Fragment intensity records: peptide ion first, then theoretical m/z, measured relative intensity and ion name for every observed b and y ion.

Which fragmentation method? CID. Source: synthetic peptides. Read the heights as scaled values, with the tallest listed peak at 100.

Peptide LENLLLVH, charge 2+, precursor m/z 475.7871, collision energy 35
156.077 10 y(1)
243.134 41 b(2)
255.145 11 y(2)
354.724 2 y(6)++
357.177 17 b(3)
368.229 31 y(3)
419.245 2 y(7)++
470.261 2 b(4)
481.313 19 y(4)
583.345 13 b(5)
594.397 14 y(5)
696.429 5 b(6)
708.440 100 y(6)
795.497 3 b(7)
837.483 7 y(7)

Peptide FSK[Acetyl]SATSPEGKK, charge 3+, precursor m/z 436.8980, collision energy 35
147.113 3 y(1)
235.108 13 b(2)
279.666 82 y(5)++
323.182 41 y(6)++
332.229 14 y(3)
373.706 5 y(7)++
376.185 1 b(7)++
405.213 5 b(3)
409.224 4 y(8)++
424.711 100 b(8)++
452.740 27 y(9)++
461.272 9 y(4)
492.245 3 b(4)
537.793 90 y(10)++
558.325 82 y(5)
563.282 8 b(5)
581.791 89 b(11)++
645.357 21 y(6)
664.330 6 b(6)
746.404 5 y(7)
751.362 5 b(7)
817.441 2 y(8)
904.473 1 y(9)

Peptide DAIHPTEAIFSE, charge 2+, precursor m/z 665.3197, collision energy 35
235.092 31 y(2)
382.161 39 y(3)
437.214 3 b(4)
474.743 4 b(9)++
495.245 5 y(4)
534.267 3 b(5)
548.277 22 b(10)++
566.282 4 y(5)
591.793 51 b(11)++
607.806 2 y(11)++
635.315 2 b(6)
695.325 1 y(6)
764.357 7 b(7)
835.394 13 b(8)
893.425 3 y(8)
948.479 100 b(9)
1030.484 3 y(9)
1095.547 65 b(10)
1182.579 10 b(11)